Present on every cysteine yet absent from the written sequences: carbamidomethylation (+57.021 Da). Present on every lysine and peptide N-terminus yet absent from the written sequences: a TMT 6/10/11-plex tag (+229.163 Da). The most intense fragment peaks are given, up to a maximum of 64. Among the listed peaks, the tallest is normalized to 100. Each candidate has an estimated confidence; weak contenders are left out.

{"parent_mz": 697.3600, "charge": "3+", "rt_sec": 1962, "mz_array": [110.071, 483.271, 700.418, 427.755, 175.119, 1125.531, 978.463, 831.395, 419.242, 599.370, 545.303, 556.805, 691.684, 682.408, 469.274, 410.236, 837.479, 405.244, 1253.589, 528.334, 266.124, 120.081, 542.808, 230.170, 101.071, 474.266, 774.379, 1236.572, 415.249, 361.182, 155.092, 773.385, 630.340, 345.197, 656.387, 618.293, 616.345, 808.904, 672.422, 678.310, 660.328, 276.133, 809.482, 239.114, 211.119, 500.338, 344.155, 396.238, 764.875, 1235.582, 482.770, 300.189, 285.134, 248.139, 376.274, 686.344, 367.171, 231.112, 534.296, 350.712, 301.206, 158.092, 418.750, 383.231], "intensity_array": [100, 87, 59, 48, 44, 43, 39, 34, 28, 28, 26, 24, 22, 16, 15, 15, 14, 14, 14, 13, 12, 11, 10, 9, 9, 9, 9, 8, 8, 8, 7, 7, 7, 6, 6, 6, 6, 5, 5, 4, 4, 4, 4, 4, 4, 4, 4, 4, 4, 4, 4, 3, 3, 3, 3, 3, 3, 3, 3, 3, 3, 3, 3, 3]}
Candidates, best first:
#1 ANIATHQFFGNDAIADR | 99%
Mods: only the fixed ones | Bond coverage: 15 of 16
Peak assignments: 101.071 is imm Q, 110.071 is imm H, 120.081 is imm F, 158.092 is y1-NH3, 175.119 is y1, 211.119 is TH-CO internal, 230.170 is intact tag, 239.114 is TH internal, 248.139 is QF-CO internal, 266.124 is HQ internal, 276.133 is QF internal, 301.206 is b1, 344.155 is y3-NH3, 361.182 is y3, 367.171 is THQ internal, 410.236 is b6-H2O 2+, 415.249 is b2, 419.242 is b6 2+, 474.266 is y4, 483.271 is b7 2+, 500.338 is a3, 528.334 is b3, 545.303 is y5, 556.805 is b8 2+, 599.370 is b4, 618.293 is y11-H2O 2+, 630.340 is b9 2+, 660.328 is y6, 672.422 is a5, 682.408 is b5-H2O, 691.684 is precursor-NH3 3+, 700.418 is b5, 764.875 is b12-NH3 2+, 773.385 is b12 2+, 774.379 is y7, 808.904 is b13 2+, 809.482 is a6, 831.395 is y8, 837.479 is b6, 978.463 is y9, 1125.531 is y10, 1235.582 is y11-H2O, 1236.572 is y11-NH3, 1253.589 is y11

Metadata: Species of origin: Oceanidesulfovibrio marinus. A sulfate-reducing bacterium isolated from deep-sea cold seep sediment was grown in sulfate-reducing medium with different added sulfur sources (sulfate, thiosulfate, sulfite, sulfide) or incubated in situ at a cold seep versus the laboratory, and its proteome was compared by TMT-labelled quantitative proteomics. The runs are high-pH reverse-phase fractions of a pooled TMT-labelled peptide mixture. The peptides result from digestion with trypsin. Which instrument and fragmentation? Q Exactive Plus and HCD.